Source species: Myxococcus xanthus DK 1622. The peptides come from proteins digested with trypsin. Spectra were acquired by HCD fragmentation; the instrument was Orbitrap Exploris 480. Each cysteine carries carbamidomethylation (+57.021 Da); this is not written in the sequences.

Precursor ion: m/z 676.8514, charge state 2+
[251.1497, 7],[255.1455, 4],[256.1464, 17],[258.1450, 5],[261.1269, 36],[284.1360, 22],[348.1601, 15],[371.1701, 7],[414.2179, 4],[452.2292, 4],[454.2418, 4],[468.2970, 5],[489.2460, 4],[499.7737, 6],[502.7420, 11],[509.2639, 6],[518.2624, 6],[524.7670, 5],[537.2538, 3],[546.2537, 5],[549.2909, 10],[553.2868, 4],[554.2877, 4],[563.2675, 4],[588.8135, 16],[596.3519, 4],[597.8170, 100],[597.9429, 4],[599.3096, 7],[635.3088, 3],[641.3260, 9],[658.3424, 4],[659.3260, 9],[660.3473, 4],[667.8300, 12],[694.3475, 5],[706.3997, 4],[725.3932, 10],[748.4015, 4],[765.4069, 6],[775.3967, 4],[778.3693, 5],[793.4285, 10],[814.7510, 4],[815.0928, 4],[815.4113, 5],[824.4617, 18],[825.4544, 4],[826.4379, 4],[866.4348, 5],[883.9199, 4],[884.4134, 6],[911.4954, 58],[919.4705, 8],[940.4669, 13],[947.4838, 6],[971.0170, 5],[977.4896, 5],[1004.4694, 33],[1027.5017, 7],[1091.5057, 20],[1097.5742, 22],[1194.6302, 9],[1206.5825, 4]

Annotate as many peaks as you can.
468.2970 -> y4; 596.3519 -> y5 +Q; 725.3932 -> y6 +E; 824.4617 -> y7 +V; 911.4954 -> y8 +S; 1097.5742 -> y9 +W; 549.2909 -> y9 2+; 1194.6302 -> y10 +P; 597.8170 -> y10 2+; 1206.5825 -> b11; 588.8135 -> y10-H2O 2+; 251.1497 -> internal HL; 371.1701 -> internal SPW

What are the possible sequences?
{"ASPWSVEQHLAK": "99%"}

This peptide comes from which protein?
Lipoprotein (MXAN_7089, Q1CWM1), residues 51 to 62.

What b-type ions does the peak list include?
b11.

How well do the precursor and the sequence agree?
Since the calculated m/z is 676.8515, the error works out to -0.1 ppm.